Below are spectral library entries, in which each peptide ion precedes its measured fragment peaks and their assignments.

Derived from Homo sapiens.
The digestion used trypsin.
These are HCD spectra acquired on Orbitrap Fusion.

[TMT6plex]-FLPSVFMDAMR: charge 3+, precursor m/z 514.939
104.053 (12) "M immonium"
120.081 (92) "F immonium"
149.535 (11)
149.548 (33)
149.555 (11)
149.561 (12)
173.454 (12)
175.119 (24) "y1"
203.118 (13)
230.170 (23) "intact tag"
251.121 (20)
301.140 (10)
376.275 (55)
377.196 (48) "y3"
377.238 (36) "b1"
489.359 (45)
490.323 (97) "b2"
492.223 (79) "y4"
549.263 (32)
556.365 (36)
588.427 (25)
600.356 (44)
623.264 (91) "y5"
646.412 (14) "a4"
656.397 (68) "b4-H2O"
662.347 (36)
669.450 (60)
674.408 (100) "b4"
713.440 (62)
717.471 (33)
745.482 (23) "a5"
755.464 (13) "b5-H2O"
761.417 (22)
770.333 (97) "y6"
773.476 (58) "b5"
782.535 (26)
826.523 (13)
869.404 (10) "y7"
920.549 (13) "b6"
955.568 (24)
Confidence: 99%

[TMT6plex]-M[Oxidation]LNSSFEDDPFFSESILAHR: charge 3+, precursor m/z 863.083
116.071 (6)
120.081 (50) "F immonium"
173.462 (8)
175.119 (19) "y1"
217.134 (32) "int PF-CO"
230.170 (9) "intact tag"
245.128 (19) "int PF"
277.118 (9) "int FE"
312.178 (11) "y2"
360.104 (7) "int EDD"
383.215 (19) "y3"
490.289 (7) "b2"
496.299 (22) "y4"
507.172 (6) "int FEDD"
540.335 (8) "b3-CH4SO"
604.333 (20) "b3"
609.385 (11) "y5"
627.367 (6) "b4-CH4SO"
652.344 (10) "y11²⁺"
691.366 (13) "b4"
696.417 (36) "y6"
714.399 (13) "b5-CH4SO"
760.387 (18) "b5-H2O"
778.398 (38) "b5"
825.459 (29) "y7"
840.809 (8)
861.468 (8) "b6-CH4SO"
912.491 (100) "y8"
925.466 (22) "b6"
990.512 (8) "b7-CH4SO"
1054.505 (10) "b7"
1059.559 (85) "y9"
1105.536 (16) "b8-CH4SO"
1169.535 (15) "b8"
1206.627 (33) "y10"
1220.563 (57) "b9-CH4SO"
1266.549 (9) "b9-H2O"
1284.562 (64) "b9"
1286.547 (9)
1303.681 (44) "y11"
Confidence: 99%